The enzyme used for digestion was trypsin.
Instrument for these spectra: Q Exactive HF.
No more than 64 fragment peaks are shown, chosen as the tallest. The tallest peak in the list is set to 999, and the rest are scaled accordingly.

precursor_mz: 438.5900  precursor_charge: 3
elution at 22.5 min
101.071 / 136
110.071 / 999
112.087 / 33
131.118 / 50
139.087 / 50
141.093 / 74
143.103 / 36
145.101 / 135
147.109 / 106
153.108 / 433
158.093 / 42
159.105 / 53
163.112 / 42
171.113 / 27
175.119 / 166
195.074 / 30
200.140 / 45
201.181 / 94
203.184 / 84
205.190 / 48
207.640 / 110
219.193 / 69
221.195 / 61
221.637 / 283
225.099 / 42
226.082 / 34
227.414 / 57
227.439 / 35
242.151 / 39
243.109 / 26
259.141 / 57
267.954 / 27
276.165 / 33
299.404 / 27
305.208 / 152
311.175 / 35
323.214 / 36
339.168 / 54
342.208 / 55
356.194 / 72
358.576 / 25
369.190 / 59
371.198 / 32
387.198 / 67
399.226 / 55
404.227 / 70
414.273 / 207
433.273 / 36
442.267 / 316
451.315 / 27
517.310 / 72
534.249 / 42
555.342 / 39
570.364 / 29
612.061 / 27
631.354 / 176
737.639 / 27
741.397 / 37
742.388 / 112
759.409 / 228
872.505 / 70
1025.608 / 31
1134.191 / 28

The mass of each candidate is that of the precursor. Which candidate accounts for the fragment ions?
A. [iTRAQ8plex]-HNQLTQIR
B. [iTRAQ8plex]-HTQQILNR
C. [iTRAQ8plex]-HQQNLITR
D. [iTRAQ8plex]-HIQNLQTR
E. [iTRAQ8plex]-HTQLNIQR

D.

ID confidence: very high, 99%
Matched peaks:
175.119,y1
276.165,y2
404.227,y3
517.310,y4
631.354,y5
759.409,y6
872.505,y7
442.267,b1
221.637,b1++
342.208,b3++
399.226,b4++
158.093,y1-NH3
259.141,y2-NH3
387.198,y3-NH3
741.397,y6-H2O
742.388,y6-NH3
371.198,y6-H2O++
414.273,a1
242.151,internal IQ
243.109,internal QN
356.194,internal IQN
101.071,imm(Q)
110.071,imm(H)
112.087,imm(R-NH3)